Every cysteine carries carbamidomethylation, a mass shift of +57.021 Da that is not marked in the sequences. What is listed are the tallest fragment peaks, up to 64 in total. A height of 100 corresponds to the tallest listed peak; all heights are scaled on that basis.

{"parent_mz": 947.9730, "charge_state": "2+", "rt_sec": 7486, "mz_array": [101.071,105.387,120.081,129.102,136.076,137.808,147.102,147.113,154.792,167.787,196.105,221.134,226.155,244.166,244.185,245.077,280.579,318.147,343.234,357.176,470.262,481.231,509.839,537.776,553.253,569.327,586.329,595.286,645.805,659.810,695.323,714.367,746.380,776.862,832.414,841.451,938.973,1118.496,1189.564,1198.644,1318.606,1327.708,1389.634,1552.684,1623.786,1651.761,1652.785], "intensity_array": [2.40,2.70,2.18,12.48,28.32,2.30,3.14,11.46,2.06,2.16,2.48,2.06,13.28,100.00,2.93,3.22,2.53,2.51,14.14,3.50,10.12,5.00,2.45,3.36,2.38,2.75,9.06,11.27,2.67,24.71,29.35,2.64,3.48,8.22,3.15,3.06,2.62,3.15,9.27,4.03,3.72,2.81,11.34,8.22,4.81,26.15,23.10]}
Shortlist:
1. RPCFSALELDEAYVPK, 0.99
Chemical formula: C85H131N21O26S
Observed mass: 1893.931 Da
Residues the ladder does not order: R1-L7
Fragment matches: 244.166: y2, 695.323: b12 2+, 136.076: imm. Y, 1651.761: b14, 659.810: b11 2+, 343.234: y3, 226.155: y2-H2O, 129.102: y1-H2O, 147.113: y1, 1389.634: b12, 595.286: b10 2+, 1189.564: b10, 776.862: b13 2+, 481.231: b8 2+, 1623.786: y14-H2O, 1318.606: b11, 537.776: b9 2+, 245.077: internal DE, 832.414: b7, 938.973: precursor-H2O 2+, 120.081: imm. F

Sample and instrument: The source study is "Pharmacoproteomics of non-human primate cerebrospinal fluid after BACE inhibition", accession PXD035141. organism=Macaca mulatta. Experimental condition: material: cerebrospinal fluid. Enzyme used for proteolysis: trypsin. The measurements used Q Exactive as the mass spectrometer and HCD for fragmentation.